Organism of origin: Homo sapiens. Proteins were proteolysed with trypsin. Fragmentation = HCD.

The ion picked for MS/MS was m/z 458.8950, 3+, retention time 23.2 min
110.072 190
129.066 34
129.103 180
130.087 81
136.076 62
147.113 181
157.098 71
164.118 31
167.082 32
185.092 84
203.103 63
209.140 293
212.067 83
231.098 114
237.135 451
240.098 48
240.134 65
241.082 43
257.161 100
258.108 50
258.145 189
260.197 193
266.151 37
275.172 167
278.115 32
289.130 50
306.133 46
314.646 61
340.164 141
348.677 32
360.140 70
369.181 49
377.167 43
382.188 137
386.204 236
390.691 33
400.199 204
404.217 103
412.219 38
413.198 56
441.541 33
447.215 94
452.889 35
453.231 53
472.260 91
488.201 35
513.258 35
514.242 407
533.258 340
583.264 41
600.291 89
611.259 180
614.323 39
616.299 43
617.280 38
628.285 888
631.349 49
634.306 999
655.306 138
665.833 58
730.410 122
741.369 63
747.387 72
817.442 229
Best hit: HVYNNLTEEQK
Confidence: 99%
Chemical formula: C59H91N17O21
Explained intensity: 76%
Backbone bonds with an ion: 9 of 10
Protein: CXADR-like membrane protein (CLMP, Q9H6B4)
Position in protein: 70-80
Species: Homo sapiens
Labelled peaks: {"147.113": "y1 +K", "275.172": "y2 +Q", "404.217": "y3 +E", "533.258": "y4 +E", "634.306": "y5 +T", "747.387": "y6 +L", "237.135": "b2 +HV", "400.199": "b3 +Y", "514.242": "b4 +N", "628.285": "b5 +N", "314.646": "b5^2+", "741.369": "b6 +L", "129.103": "y1-18", "130.087": "y1-17", "257.161": "y2-18", "258.145": "y2-17", "386.204": "y3-18", "616.299": "y5-18", "617.280": "y5-17", "382.188": "b3-18", "611.259": "b5-17", "306.133": "b5-17^2+", "413.198": "b7-17^2+", "209.140": "a2", "600.291": "a5", "452.889": "prec-18^3+", "203.103": "int(TE-28)", "231.098": "int(TE)", "240.098": "int(EQ-18)", "258.108": "int(EQ)", "278.115": "int(YN)", "360.140": "int(TEE)", "488.201": "int(TEEQ)", "110.072": "immonium H", "136.076": "immonium Y"}